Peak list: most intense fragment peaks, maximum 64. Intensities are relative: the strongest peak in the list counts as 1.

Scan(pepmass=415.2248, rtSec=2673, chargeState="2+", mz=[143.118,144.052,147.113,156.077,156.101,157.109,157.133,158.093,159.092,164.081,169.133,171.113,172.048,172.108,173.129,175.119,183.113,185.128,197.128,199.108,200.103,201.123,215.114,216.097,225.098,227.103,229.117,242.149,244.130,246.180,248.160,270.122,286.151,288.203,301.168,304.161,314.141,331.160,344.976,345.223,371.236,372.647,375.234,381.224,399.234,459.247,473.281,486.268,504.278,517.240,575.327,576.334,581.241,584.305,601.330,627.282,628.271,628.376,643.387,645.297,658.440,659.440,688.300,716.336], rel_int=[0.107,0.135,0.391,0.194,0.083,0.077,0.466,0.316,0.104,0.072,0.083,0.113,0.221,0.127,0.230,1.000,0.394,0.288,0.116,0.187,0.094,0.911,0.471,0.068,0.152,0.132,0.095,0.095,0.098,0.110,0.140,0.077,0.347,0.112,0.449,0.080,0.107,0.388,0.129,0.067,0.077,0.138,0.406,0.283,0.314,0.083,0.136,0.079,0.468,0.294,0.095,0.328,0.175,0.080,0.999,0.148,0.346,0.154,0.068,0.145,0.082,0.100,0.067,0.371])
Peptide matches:
  EVPESLR - very likely
Modified residues: none | Precursor mass error: +1.1 ppm | Bond coverage: 5 of 6 | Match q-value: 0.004 | Protein match: Epiplakin 1 (Eppk1, A0A8I6AHY5) | Protein's organism: Rattus norvegicus | Order taken from the database: E1-V2
Peak labels: 175.119 is y1 | 601.330 is y5 | 201.123 is a2 | 504.278 is y4 | 301.168 is y5^2+ | 375.234 is y3 | 158.093 is y1-NH3 | 288.203 is y2 | 244.130 is y4-NH3^2+ | 229.117 is b2 | 584.305 is y5-NH3 | 486.268 is y4-H2O | 157.109 is y1-H2O

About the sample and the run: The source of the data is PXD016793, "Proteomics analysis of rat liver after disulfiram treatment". This one is from Rattus norvegicus. Liver homogenized in sodium deoxycholate buffer, reduced/alkylated (TCEP, chloroacetamide), trypsin digested, SDB-RPS StageTip cleanup; nanoLC C18 120 min gradient, Q Exactive HF-X DDA top20 HCD positive mode; MaxQuant LFQ. Sample details: strain: Sprague-Dawley; material: liver; treatment: none (standard diet alone); dose: 0 mg/kg body weight; medium: standard diet; time: 12 weeks. For digestion, trypsin was used. Fragment ions were generated by HCD.